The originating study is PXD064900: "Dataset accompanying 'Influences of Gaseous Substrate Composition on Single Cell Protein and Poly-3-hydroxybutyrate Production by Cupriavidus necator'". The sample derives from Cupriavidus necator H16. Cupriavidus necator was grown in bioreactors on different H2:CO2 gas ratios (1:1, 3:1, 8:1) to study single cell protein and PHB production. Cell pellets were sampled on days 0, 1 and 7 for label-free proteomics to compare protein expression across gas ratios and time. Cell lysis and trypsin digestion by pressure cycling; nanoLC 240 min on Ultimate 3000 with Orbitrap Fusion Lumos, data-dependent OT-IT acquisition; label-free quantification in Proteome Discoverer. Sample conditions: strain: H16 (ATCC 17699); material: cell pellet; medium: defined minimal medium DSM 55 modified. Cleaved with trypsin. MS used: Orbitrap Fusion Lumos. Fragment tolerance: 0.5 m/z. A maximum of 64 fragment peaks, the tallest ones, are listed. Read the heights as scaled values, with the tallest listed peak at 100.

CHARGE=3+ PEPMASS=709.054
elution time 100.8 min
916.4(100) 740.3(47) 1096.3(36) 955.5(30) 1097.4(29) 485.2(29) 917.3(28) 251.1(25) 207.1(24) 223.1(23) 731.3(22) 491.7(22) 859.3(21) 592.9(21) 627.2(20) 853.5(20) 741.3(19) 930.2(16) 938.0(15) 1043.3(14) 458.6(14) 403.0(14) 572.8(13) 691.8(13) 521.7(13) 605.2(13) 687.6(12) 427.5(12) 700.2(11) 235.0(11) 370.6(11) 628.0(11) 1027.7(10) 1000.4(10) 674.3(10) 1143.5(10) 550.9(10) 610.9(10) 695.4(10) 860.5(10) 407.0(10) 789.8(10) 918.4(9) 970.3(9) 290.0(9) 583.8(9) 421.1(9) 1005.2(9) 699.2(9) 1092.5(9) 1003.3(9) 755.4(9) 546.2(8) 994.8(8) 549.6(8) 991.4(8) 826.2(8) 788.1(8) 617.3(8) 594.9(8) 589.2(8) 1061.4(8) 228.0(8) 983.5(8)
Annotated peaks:
mz,ion
916.4,y11
740.3,b7
1096.3,b10
1097.4,b10 isotope
917.3,y11 isotope
251.1,b2
223.1,a2
731.3,y8
491.7,b9++
859.3,y10
627.2,b6
741.3,b7 isotope
938.0,y20++
458.6,y11++
403.0,y4
605.2,b11++
370.6,b7++
628.0,b6 isotope
674.3,y7
1143.5,y13
290.0,b3-H2O
994.8,y21++
617.3,y6
Proposed peptide: HLGATM[Oxidation]IIENLGGAGGTIGAKK
Confidence in the match: confident
Mods: oxidation on M6; Calculated mass: 2124.1361 Da; Cleavages seen: 12 of 21; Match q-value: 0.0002; Taxon: Cupriavidus necator